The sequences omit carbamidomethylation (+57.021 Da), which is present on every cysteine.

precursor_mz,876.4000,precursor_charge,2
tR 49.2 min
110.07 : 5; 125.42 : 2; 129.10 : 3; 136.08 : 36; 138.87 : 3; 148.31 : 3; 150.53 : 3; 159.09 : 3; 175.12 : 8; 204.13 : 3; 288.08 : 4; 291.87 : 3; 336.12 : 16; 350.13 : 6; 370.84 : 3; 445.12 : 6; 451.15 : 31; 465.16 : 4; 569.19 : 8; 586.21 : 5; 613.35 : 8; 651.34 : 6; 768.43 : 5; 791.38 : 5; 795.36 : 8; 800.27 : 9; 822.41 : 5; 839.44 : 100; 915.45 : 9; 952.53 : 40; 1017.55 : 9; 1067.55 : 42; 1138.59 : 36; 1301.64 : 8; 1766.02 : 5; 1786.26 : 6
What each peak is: 175.12 y1; 613.35 y4; 839.44 y6; 952.53 y7; 1067.55 y8; 1138.59 y9; 1301.64 y10; 336.12 b3; 451.15 b4; 800.27 b7; 822.41 y6-NH3; 288.08 internal-GDD; 350.13 internal-DYA; 465.16 internal-DDYA; 136.08 immonium Y
Candidate: YGDDYADLPEYFKR
ID confidence: 99%
Precursor mass error: +0.9 ppm | Protein: Protein FAM118B (FAM118B, Q9BPY3) | Protein positions: 303-316 | Measured neutral mass: 1750.785 Da | Stretches of unproven order: Y1-D3, P9-E10, Y11-K13

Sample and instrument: Material from Homo sapiens was analysed. MS2 fragmentation method: HCD.